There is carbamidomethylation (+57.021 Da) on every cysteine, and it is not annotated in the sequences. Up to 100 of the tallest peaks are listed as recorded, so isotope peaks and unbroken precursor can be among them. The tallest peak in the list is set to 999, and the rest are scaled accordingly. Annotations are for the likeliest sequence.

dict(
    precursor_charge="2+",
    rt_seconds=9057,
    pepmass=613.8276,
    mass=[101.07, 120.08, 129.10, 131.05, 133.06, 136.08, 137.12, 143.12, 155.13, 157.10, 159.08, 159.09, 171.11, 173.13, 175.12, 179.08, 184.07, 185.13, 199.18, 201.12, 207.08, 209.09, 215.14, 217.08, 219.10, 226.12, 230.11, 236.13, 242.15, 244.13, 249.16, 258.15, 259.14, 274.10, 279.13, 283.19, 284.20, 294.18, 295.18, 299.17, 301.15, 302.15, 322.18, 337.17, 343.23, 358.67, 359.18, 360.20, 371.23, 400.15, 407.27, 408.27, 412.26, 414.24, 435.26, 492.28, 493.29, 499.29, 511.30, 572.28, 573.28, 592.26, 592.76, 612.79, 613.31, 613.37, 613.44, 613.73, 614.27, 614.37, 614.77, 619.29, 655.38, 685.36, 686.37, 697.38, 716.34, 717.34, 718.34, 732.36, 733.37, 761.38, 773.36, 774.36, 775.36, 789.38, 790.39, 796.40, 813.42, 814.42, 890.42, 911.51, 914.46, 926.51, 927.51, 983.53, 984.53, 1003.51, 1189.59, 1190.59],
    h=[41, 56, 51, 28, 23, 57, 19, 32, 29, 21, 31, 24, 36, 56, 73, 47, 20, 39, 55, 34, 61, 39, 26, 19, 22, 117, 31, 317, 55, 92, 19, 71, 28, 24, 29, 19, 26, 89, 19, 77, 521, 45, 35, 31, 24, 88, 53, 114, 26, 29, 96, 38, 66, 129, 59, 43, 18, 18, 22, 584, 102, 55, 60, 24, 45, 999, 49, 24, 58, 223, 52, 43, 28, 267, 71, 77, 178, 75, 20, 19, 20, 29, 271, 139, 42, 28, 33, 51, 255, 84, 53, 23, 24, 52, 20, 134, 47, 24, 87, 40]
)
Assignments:
mz,ion
175.12,y1 +R
360.20,y3 +GQ
572.28,y5 +PD
685.36,y6 +L
813.42,y7 +Q
926.51,y8 +L
983.53,y9 +G
131.05,b1 +[Carbamyl]-S
244.13,b2 +L
301.15,b3 +G
414.24,b4 +L
655.38,b6 +QL
796.40,y7-NH3
226.12,b2-H2O
143.12,internal-LG-CO
171.11,internal-LG
242.15,internal-LQ
284.20,internal-LGL
299.17,internal-GLQ
412.26,internal-LGLQ
101.07,immonium Q
302.15,b3 isotope
573.28,y5 isotope
686.37,y6 isotope
814.42,y7 isotope
927.51,y8 isotope
984.53,y9 isotope
Top hit: [Carbamyl]-SLGLQLPDGQR
Match probability: 99%
PTMs: carbamylation on the N-terminus
Chemical formula: C51H87N17O18
Error: -0.7 ppm
Explained intensity: 40%
Cleavages seen: 8 of 10
Protein match: Phosphoribosylformylglycinamidine synthase (PFAS, O15067)
Location: 407-417
Species: Homo sapiens
Order not fixed by the main ion series: P7-D8, G9-Q10

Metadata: Taxonomy: Homo sapiens. The sample: material: cells; strain: 143B.TK- and its rho0 derivative (mixed); method: SILAC labelling, Q Exactive; silac mix: rho0 cells versus parental 143B.TK- cells. Digestion protease: trypsin. Dissociation method: HCD.